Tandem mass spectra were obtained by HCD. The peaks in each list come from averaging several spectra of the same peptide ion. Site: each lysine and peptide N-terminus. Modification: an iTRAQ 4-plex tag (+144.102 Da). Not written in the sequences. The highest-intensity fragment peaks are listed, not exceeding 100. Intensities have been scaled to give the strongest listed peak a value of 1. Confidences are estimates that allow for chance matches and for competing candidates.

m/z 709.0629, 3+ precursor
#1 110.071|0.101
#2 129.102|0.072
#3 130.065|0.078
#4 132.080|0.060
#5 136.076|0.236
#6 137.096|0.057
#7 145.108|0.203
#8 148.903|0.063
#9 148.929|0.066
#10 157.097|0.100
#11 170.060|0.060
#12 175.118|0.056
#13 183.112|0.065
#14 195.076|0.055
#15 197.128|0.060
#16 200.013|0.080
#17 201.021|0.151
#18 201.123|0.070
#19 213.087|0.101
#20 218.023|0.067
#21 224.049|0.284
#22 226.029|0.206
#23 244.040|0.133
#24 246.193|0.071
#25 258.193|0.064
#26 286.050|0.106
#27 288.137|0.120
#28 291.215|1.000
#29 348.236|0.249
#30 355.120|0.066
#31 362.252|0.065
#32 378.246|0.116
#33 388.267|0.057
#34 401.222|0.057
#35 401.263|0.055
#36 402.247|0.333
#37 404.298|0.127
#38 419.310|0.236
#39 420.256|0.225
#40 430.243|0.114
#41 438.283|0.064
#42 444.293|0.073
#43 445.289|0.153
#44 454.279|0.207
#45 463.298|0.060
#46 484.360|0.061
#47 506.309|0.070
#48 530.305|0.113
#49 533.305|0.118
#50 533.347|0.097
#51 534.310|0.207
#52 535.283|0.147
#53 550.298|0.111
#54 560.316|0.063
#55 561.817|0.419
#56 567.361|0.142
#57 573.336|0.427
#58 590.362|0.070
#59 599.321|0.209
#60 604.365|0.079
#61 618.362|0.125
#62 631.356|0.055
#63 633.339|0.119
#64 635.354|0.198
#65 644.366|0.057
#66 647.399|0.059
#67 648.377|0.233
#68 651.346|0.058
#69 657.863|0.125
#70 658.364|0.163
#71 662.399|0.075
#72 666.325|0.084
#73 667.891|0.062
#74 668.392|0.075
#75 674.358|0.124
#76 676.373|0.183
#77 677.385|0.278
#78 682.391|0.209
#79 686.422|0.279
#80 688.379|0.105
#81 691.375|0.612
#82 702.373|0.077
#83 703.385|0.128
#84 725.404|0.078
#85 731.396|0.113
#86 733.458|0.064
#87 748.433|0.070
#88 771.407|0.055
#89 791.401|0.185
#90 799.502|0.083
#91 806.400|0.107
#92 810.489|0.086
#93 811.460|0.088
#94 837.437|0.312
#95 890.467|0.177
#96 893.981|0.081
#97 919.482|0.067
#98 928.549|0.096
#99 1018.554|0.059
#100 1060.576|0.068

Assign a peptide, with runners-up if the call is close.
SLVEIIEHGLVDEQQK
ID confidence: secure

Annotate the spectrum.
y1 291.215 | y4 676.373 | y5 791.401 | y6 890.467 | y8 1060.576 | y9^2 599.321 | b3 444.293 | b4 573.336 | b5 686.422 | b6 799.502 | b7 928.549 | b8^2 533.305 | b9^2 561.817 | b10^2 618.362 | b11^2 667.891 | b12^2 725.404 | y2-18 401.263 | y2-17 402.247 | y3-17 530.305 | y4-18 658.364 | prec-17^3 703.385 | imm H 110.071 | whole tag 145.108 | b11^2 M+1 668.392

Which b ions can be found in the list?
b3, b4, b5, b6, b7, b8, b9, b10, b11 and b12.

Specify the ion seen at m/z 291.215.
The ion y1 accounts for m/z 291.215: the last residue (K), charge 1+.

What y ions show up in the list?
y1, y4, y5, y6, y8 and y9.